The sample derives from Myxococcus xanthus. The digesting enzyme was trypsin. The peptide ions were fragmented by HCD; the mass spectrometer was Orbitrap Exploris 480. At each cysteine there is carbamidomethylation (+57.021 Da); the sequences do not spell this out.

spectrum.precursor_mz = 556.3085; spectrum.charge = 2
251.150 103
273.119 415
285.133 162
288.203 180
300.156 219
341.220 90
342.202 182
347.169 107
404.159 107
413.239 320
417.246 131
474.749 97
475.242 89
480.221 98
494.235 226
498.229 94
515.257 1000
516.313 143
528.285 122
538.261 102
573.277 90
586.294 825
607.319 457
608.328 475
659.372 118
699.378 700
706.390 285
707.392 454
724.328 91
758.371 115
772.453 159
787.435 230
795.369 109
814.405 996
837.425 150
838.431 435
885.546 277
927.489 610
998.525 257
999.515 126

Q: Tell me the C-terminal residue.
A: Arginine, symbol R.

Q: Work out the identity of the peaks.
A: 515.26 -> y4, 814.41 -> y7, 586.29 -> y5, 699.38 -> y6, 927.49 -> y8, 413.24 -> b4, 998.53 -> y9, 300.16 -> int(ALD), 342.20 -> int(LDL), 498.23 -> y4-NH3

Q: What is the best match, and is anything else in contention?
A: LALDLAPNER (prob. 99%)
Probably mixed in: SGQMVLFDGR, charge 2, m/z 555.27; its peaks: 273.12 -> b3, 347.17 -> y3, 404.16 -> b4, 494.24 -> y4, 607.32 -> y5, 706.39 -> y6, 837.43 -> y7